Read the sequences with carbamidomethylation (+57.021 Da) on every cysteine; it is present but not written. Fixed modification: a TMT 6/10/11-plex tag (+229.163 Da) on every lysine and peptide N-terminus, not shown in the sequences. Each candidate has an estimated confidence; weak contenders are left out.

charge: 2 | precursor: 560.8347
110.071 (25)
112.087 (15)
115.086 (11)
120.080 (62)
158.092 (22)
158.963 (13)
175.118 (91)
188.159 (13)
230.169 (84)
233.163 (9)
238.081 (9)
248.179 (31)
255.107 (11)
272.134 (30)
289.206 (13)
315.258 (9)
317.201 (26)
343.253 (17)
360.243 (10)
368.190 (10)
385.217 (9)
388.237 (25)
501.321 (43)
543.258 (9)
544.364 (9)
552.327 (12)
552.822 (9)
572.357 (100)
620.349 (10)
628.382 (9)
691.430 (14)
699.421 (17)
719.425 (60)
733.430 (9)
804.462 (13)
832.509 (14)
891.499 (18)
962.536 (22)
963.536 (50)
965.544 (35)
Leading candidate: SALAFLNR, probability 99%
Mods: only the fixed ones; Theoretical neutral mass: 1119.6603 Da; Error: -4.9 ppm; Protein match: Rac GTPase-activating protein 1 (Racgap1, Q9WVM1); Location: 124-131; Observed mass: 1119.655 Da
Peak assignments: imm R-NH3 = 112.087; imm F = 120.080; y1-NH3 = 158.092; y1 = 175.118; whole tag = 230.169; y2-NH3 = 272.134; a1 = 289.206; b1 = 317.201; a2 = 360.243; y3-NH3 = 385.217; b2 = 388.237; b3 = 501.321; a4 = 544.364; precursor-NH3++ = 552.327; b4 = 572.357; y5 = 620.349; a5 = 691.430; b5 = 719.425; y6 = 733.430; y7 = 804.462; b6 = 832.509

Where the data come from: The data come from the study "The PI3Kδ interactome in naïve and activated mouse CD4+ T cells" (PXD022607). Sample source (organism): Mus musculus. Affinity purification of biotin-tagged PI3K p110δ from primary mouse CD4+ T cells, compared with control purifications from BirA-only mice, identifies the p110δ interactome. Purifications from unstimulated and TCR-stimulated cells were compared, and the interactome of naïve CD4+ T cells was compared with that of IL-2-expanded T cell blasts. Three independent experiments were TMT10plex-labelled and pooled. Recorded for this sample: material: CD4+ T cell blasts; extract: streptavidin affinity purification; mixed: p110δ-AviTag vs control pull-down, unstimulated vs TCR-stimulated. The enzyme used for digestion was trypsin. Precursors were fragmented using HCD; instrument: Q Exactive Plus.